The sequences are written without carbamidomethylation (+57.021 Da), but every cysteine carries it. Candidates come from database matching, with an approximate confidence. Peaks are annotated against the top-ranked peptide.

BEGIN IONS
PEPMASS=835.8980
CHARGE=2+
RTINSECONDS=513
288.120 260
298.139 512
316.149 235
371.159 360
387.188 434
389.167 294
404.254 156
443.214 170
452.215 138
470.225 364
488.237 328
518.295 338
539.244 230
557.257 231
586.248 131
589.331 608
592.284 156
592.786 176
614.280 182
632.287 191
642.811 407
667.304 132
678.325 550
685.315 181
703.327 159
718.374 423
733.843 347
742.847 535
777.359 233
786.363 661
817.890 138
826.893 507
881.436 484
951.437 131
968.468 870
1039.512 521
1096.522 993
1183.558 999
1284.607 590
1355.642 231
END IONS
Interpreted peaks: 1039.51 = y9; 1096.52 = y10; 1183.56 = y11; 592.28 = y11²⁺; 1355.64 = y13; 678.33 = y13²⁺; 316.15 = b3; 488.24 = b5; 632.29 = b7; 298.14 = b3-H2O; 470.23 = b5-H2O; 557.26 = b6-H2O; 614.28 = b7-H2O; 826.89 = prec-H2O²⁺; 592.79 = y11²⁺ iso1
Matches: {"SEVTASGNCFIATGSR(+14.02)": "30%"}

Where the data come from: The sample is from Adineta vaga. Peptides were generated by digestion with trypsin. For these measurements the instrument was timsTOF Pro.